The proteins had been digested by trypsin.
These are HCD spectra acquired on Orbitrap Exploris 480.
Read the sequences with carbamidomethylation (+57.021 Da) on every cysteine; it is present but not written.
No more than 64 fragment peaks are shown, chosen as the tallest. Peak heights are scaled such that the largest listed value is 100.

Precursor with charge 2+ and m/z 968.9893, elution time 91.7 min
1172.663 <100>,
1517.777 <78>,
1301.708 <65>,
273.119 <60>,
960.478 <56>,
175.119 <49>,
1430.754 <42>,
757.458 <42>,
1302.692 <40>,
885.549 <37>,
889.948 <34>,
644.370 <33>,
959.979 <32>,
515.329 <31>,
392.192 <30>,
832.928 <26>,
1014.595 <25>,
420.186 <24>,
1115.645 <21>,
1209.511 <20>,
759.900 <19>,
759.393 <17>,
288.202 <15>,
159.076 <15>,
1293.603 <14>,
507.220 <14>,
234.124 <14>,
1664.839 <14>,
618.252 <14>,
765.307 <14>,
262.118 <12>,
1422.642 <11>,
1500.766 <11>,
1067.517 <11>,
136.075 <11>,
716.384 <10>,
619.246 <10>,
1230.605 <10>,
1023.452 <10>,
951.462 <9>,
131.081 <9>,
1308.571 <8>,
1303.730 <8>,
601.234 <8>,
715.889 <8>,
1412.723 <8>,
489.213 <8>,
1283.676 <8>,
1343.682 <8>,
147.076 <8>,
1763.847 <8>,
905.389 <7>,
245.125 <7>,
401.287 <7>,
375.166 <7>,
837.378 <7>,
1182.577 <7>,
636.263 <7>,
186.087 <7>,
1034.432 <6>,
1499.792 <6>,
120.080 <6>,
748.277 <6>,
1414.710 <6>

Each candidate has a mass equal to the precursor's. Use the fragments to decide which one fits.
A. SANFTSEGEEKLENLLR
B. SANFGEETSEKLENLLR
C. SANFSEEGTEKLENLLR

C fits best. Matched b and y ions per candidate: 18 for A, 18 for B and 25 for C.

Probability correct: 99%
Peaks accounted for:
1172.66  y_10
1517.78  y_13
1301.71  y_11
273.12  b_3
960.48  precursor-NH3^2
175.12  y_1
1430.75  y_12
757.46  y_6
885.55  y_7
889.95  y_15^2
644.37  y_5
959.98  precursor-H2O^2
515.33  y_4
392.19  a_4
832.93  y_14^2
1014.60  y_8
420.19  b_4
1115.65  y_9
759.90  y_13^2 13C
759.39  y_13^2
288.20  y_2
159.08  b_2
1293.60  b_12
507.22  b_5
234.12  NF-CO internal
1664.84  y_14
618.25  b_6-H2O
765.31  b_7
262.12  NF internal
1422.64  b_13
1500.77  y_13-NH3
131.08  a_2
1412.72  y_12-H2O
489.21  b_5-H2O
245.13  a_3
401.29  y_3
636.26  b_6
186.09  AN internal
120.08  imm(F)
748.28  b_7-NH3